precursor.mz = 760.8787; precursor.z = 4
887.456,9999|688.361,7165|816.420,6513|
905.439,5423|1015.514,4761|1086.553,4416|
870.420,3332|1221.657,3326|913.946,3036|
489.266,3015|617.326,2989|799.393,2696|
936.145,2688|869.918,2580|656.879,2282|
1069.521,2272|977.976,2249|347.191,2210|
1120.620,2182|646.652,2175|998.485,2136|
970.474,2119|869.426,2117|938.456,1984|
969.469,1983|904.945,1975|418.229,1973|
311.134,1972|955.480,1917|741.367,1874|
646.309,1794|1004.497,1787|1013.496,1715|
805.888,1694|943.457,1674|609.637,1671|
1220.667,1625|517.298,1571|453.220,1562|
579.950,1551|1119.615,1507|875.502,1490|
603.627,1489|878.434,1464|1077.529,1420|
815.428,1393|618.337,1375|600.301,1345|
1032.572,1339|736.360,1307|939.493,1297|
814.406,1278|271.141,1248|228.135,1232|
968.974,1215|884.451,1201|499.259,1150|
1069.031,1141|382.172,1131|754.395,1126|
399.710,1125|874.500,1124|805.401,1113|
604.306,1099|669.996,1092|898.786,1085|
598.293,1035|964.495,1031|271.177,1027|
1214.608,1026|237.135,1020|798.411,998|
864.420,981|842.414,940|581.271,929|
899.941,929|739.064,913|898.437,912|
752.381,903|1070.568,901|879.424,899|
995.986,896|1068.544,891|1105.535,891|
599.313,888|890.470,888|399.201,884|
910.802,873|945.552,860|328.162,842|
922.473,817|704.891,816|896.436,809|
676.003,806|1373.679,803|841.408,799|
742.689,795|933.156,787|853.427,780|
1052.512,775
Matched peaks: y3 +AEK at 347.191 | y4 +A at 418.229 | y5 +A at 489.266 | y6 +Q at 617.326 | y7 +A at 688.361 | y8 +Q at 816.420 | y9 +A at 887.456 | y10 +Q at 1015.514 | y11 +A at 1086.553 | y12 +Q at 1214.608 | y26³⁺ at 938.456 | b2 +QV at 228.135 | b7 at 842.414 | b8 +L at 955.480 | b14²⁺ at 814.406 | b15²⁺ +Q at 878.434 | b16²⁺ +A at 913.946 | b16³⁺ at 609.637 | b17²⁺ +Q at 977.976 | b18²⁺ +A at 1013.496 | b18³⁺ at 676.003 | b19²⁺ +Q at 1077.529 | b25³⁺ at 898.786 | y6-H2O at 599.313 | y6-NH3 at 600.301 | y8-H2O at 798.411 | y8-NH3 at 799.393 | y8-H2O²⁺ at 399.710 | y9-NH3 at 870.420 | y10-NH3 at 998.485 | y10-H2O²⁺ at 499.259 | y11-H2O at 1068.544 | y11-NH3 at 1069.521 | y19-H2O²⁺ at 970.474 | b13-NH3²⁺ at 741.367 | b14-H2O²⁺ at 805.401 | b14-NH3²⁺ at 805.888 | b15-H2O²⁺ at 869.426 | b15-NH3²⁺ at 869.918 | b16-H2O²⁺ at 904.945 | b16-NH3²⁺ at 905.439 | b17-H2O²⁺ at 968.974 | b17-NH3²⁺ at 969.469 | b18-H2O²⁺ at 1004.497 | int(AQA) at 271.141 | int(QAQ) at 328.162 | int(QAQA) at 399.201
Matches:
* QVEEAERLKQSAEEQAQAQAQAQAAAEK 0.98
Modified residues: none; Elemental formula: C124H206N40O49; Mass error: -0.0 ppm; Matched intensity: 62%; Species: Mus musculus; Measured neutral mass: 3039.486 Da; Order taken from the database: Q1-V2, E3-R7, K9-E14, A26-K28

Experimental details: Sample from Mus musculus. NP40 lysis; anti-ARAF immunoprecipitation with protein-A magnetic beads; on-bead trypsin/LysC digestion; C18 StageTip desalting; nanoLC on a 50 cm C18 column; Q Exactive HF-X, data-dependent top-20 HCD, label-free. Experimental condition: strain: NRAS-mutated mouse melanoma cells; material: cultured melanoma cells; medium: HAM F-12 with 10% fetal bovine serum; extract: anti-ARAF immunoprecipitation, on-bead tryptic digest. The protein sample was treated with trypsin for digestion. Fragmentation was carried out by HCD, with Q Exactive HF-X as the instrument.